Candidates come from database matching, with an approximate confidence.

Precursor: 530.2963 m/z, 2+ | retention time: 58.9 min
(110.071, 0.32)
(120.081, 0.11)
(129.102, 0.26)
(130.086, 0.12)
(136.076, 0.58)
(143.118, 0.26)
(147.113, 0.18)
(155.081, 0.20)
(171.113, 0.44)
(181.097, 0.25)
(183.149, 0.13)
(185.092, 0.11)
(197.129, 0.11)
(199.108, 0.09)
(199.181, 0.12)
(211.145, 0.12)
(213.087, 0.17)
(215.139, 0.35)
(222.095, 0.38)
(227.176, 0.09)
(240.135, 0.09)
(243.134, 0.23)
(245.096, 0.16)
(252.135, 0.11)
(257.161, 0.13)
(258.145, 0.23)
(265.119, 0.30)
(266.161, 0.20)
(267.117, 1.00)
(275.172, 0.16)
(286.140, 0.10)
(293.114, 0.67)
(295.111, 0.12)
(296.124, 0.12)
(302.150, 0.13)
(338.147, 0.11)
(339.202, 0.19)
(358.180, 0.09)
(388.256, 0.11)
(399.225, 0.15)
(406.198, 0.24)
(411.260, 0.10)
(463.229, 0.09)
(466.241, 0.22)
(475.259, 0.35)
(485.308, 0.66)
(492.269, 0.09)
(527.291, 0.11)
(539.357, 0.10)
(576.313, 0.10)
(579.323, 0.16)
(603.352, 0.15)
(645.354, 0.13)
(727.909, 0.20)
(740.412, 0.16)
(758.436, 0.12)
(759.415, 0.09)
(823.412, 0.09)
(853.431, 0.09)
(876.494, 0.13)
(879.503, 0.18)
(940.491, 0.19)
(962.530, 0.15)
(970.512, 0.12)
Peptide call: PGFLQELQK [very likely]
Modifications: none; Calculated mass: 1058.5760 Da; Intensity explained: 16%; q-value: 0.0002; Species: Dehalobacter restrictus; Observed mass: 1058.578 Da; Residues the ladder does not order: Q5-E6
Marked peaks:
(110.071, 0.32) [none]
(120.081, 0.11) [immonium F]
(129.102, 0.26) [y1-18]
(130.086, 0.12) [y1-17]
(136.076, 0.58) [none]
(143.118, 0.26) [none]
(147.113, 0.18) [y1]
(155.081, 0.20) [b2]
(171.113, 0.44) [none]
(181.097, 0.25) [none]
(183.149, 0.13) [none]
(185.092, 0.11) [none]
(197.129, 0.11) [none]
(199.108, 0.09) [none]
(199.181, 0.12) [none]
(211.145, 0.12) [none]
(213.087, 0.17) [none]
(215.139, 0.35) [none]
(222.095, 0.38) [none]
(227.176, 0.09) [none]
(240.135, 0.09) [none]
(243.134, 0.23) [none]
(245.096, 0.16) [none]
(252.135, 0.11) [none]
(257.161, 0.13) [y2-18]
(258.145, 0.23) [y2-17]
(265.119, 0.30) [none]
(266.161, 0.20) [none]
(267.117, 1.00) [none]
(275.172, 0.16) [y2]
(286.140, 0.10) [none]
(293.114, 0.67) [none]
(295.111, 0.12) [none]
(296.124, 0.12) [none]
(302.150, 0.13) [b3]
(338.147, 0.11) [none]
(339.202, 0.19) [none]
(358.180, 0.09) [none]
(388.256, 0.11) [y3]
(399.225, 0.15) [none]
(406.198, 0.24) [none]
(411.260, 0.10) [none]
(463.229, 0.09) [none]
(466.241, 0.22) [none]
(475.259, 0.35) [none]
(485.308, 0.66) [none]
(492.269, 0.09) [none]
(527.291, 0.11) [none]
(539.357, 0.10) [none]
(576.313, 0.10) [none]
(579.323, 0.16) [none]
(603.352, 0.15) [none]
(645.354, 0.13) [y5]
(727.909, 0.20) [none]
(740.412, 0.16) [none]
(758.436, 0.12) [y6]
(759.415, 0.09) [none]
(823.412, 0.09) [none]
(853.431, 0.09) [none]
(876.494, 0.13) [none]
(879.503, 0.18) [none]
(940.491, 0.19) [none]
(962.530, 0.15) [y8]
(970.512, 0.12) [none]

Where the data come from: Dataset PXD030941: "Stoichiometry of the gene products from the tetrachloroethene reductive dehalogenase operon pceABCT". The sample under study is from Dehalobacter restrictus. Proteolysis was carried out with trypsin. Fragmentation was carried out by HCD, with Orbitrap Exploris 480 as the instrument.